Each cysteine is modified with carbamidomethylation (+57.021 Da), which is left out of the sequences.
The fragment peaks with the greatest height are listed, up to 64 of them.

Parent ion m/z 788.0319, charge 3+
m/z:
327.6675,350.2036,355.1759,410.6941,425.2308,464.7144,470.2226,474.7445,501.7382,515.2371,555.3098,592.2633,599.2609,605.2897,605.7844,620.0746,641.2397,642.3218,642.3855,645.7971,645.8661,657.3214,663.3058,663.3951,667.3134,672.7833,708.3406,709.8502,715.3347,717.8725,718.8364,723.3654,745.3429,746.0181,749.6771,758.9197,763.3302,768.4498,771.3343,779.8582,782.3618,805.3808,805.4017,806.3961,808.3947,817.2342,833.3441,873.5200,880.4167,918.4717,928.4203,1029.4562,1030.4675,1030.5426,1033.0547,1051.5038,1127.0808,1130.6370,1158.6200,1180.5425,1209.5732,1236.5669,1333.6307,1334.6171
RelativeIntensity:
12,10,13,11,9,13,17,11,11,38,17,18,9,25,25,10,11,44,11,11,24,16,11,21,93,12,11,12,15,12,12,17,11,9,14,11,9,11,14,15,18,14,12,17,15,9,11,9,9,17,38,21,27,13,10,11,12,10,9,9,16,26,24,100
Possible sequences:
#1 VPDSAICGQTPGCTLYNFFSK (0.90)
Modifications: only the fixed ones
Formula: C104H156N26O33S2
Cleavages seen: 7 of 20
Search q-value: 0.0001
Protein match: Serotransferrin (Q8UVE7)
Ion assignments: 470.2226: b5, 642.3218: y5, 667.3134: y11++, 782.3618: precursor-NH3+++, 805.3808: y6, 918.4717: y7, 928.4203: b9, 1029.4562: b10, 1030.4675: b10 isotope, 1236.5669: y10, 1333.6307: y11

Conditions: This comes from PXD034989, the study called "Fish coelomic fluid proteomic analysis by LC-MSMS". The digest was prepared with trypsin. Instrument of acquisition: timsTOF Pro.